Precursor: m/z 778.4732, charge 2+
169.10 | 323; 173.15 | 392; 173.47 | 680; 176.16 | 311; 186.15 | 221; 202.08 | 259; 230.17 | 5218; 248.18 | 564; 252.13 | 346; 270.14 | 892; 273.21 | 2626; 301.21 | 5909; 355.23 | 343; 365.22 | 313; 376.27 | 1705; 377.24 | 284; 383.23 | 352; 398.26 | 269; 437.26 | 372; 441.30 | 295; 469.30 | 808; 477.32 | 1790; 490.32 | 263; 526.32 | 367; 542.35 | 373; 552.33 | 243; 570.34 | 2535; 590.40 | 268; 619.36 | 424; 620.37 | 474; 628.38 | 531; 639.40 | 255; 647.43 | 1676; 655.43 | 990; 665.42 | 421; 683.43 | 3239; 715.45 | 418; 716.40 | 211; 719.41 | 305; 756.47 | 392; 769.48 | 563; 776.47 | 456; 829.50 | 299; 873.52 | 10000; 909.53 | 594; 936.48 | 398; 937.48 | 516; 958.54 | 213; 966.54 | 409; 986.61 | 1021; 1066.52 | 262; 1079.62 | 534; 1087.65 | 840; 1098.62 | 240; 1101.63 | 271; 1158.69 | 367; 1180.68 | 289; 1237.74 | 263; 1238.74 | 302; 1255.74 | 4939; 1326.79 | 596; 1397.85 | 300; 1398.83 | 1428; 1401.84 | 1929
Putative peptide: (tmt)-APATLPEGITK(tmt) (0.99)
Mass error: -4.4 ppm
Cleavages seen: 10 of 10
Protein match: Putative ATP-binding cassette (ABC) transporter protein (CTHT_0046530, G0S9N5)
Taxon: Chaetomium thermophilum
Measured neutral mass: 1554.932 Da
Fragment assignments: 376.27: y1+, 477.32: y2+, 590.40: y3+, 647.43: y4+, 776.47: y5+, 873.52: y6+, 437.26: y6++, 986.61: y7+, 1087.65: y8+, 1158.69: y9+, 1255.74: y10+, 628.38: y10++, 301.21: b1+, 398.26: b2+, 469.30: b3+, 570.34: b4+, 683.43: b5+, 909.53: b7+, 966.54: b8+, 1079.62: b9+, 1180.68: b10+, 1237.74: y10-H2O+, 619.36: y10-H2O++, 552.33: b4-H2O+, 665.42: b5-H2O+, 273.21: a1+, 441.30: a3+, 542.35: a4+, 655.43: a5+, 769.48: p-H2O++, 169.10: PA internal, 252.13: PAT-H2O internal, 270.14: PAT internal, 383.23: PATL internal, 230.17: whole tag, 1238.74: y10-H2O+ isotope

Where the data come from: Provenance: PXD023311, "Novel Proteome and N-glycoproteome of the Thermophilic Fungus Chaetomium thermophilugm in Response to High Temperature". The sample is from Thermochaetoides thermophila. Sample details: strain: CGMCC 3.17990; material: mycelium; medium: CCM medium; time: 3 days growth; temperature: 30, 50 and 55 °C mixed in one TMT set; fraction: 8. Cleaved with trypsin. Spectra were recorded on Q Exactive Plus using HCD fragmentation.